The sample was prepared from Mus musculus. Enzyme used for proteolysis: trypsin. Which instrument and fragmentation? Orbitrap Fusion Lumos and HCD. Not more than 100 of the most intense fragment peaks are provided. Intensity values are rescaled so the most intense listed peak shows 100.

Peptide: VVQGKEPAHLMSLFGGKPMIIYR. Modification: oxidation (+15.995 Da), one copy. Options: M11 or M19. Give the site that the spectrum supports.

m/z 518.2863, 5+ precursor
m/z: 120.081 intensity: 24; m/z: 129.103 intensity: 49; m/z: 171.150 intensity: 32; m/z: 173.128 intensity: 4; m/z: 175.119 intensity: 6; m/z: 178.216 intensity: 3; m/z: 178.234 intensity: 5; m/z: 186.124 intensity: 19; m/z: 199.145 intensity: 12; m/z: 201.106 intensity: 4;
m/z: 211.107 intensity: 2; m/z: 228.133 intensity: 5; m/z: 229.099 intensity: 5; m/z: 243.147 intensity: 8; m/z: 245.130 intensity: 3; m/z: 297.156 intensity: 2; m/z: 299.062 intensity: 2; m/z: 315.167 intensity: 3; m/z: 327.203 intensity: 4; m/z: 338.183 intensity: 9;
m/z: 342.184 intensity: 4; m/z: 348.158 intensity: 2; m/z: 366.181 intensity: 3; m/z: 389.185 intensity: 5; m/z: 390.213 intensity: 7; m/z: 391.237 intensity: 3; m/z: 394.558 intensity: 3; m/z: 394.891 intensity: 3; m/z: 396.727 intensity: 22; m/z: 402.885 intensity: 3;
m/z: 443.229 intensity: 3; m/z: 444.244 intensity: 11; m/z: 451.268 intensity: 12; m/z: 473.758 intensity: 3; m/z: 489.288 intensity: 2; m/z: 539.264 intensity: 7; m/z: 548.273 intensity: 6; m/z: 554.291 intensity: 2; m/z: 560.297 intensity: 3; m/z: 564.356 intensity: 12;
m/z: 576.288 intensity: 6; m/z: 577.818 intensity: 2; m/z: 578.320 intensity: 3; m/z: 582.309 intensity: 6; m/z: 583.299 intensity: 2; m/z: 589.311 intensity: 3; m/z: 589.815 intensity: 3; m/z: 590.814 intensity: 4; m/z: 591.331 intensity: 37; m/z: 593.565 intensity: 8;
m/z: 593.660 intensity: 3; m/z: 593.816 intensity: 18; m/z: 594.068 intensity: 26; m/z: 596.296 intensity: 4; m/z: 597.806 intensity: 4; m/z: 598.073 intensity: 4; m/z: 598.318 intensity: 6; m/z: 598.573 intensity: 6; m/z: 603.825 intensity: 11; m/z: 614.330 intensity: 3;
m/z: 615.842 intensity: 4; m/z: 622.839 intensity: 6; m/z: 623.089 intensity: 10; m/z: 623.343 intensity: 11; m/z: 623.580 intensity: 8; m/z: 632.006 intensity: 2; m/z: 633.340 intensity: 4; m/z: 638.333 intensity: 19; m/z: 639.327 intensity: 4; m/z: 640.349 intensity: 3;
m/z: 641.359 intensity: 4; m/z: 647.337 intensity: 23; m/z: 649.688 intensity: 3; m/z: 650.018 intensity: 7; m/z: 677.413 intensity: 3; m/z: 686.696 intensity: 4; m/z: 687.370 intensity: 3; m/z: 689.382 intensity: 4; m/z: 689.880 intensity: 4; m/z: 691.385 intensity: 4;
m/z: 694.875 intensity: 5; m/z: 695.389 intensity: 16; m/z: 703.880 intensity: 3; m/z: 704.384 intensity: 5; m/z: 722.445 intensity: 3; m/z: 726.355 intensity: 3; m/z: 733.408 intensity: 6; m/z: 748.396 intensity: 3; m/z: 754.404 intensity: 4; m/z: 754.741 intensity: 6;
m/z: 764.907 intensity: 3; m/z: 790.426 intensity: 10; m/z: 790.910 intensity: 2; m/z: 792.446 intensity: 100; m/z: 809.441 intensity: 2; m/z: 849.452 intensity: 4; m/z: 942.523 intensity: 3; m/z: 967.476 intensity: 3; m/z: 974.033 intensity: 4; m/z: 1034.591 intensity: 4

The assignment to M11 agrees with y10 2+ at 591.331, b12 2+ at 647.337 and y6 at 792.446, while the assignment to M19 does not. The modification is assigned to M11: VVQGKEPAHLM[Oxidation]SLFGGKPMIIYR.

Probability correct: 0.99
Annotated peaks:
175.119	y1
338.183	y2
451.268	y3
564.356	y4
695.389	y5
792.446	y6
396.727	y6 2+
489.288	y8 2+
1034.591	y9
591.331	y10 2+
394.558	y10 3+
691.385	y12 2+
764.907	y13 2+
593.660	y15 3+
974.033	y17 2+
649.688	y17 3+
754.404	y20 3+
199.145	b2
327.203	b3
641.359	b6
809.441	b8
473.758	b9 2+
603.825	b11 2+
402.885	b11 3+
647.337	b12 2+
703.880	b13 2+
623.343	b6-H2O
638.333	b12-H2O 2+
694.875	b13-H2O 2+
171.150	a2
186.124	internal GK
201.106	internal PM-CO
228.133	internal VQ
229.099	internal PM
243.147	internal GGK
297.156	internal GKE-H2O
315.167	internal GKE
342.184	internal PMI
348.158	internal LM[Oxidation]S
390.213	internal FGGK
443.229	internal QGKE
120.081	imm. F
394.891	y10 3+ M+1
650.018	y17 3+ M+1
704.384	b13 2+ M+1
754.741	y20 3+ M+1